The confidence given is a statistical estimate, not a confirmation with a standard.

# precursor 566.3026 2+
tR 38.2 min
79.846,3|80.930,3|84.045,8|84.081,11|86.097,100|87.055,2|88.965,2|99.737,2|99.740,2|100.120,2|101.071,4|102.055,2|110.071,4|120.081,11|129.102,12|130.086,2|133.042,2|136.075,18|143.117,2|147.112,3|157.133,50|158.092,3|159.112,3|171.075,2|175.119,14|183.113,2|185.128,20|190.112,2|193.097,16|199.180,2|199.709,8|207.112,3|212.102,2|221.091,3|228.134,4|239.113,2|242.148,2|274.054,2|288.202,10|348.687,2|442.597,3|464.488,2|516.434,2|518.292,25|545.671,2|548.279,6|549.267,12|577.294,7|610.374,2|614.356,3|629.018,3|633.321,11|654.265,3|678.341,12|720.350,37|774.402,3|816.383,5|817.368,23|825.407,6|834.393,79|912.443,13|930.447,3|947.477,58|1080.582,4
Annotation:
imm(L/I): 86.097
y7: 834.393
y8: 947.477
a2: 157.133
y6: 720.350
y4: 518.292
y7-NH3: 817.368
b2: 185.128
y1: 175.119
y5: 633.321
y2: 288.202
imm(E-H2O): 84.045
y7-H2O: 816.383
int IN: 228.134
y8-NH3: 930.447
y1-NH3: 158.092
imm(E): 102.055
imm(N): 87.055
Plausible peptides:
1. AIINSDTELR [99%]
Modifications: none | Molecular formula: C47H82N14O18 | Calculated monoisotopic mass: 1130.5932 Da | Error: -2.2 ppm | Share of listed intensity explained: 68% | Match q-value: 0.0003 | Measured neutral mass: 1130.591 Da | Residues the ladder does not order: A1-I2, T7-E8

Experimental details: Derived from Schistosoma mansoni. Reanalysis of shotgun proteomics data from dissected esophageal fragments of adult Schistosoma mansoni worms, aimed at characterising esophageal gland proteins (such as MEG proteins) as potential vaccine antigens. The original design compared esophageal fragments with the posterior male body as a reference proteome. Conditions of this sample: material: esophageal fragment of adult worm; time: adult, 45 days after mouse infection. The sample was digested using trypsin. Measured on Q Exactive HF.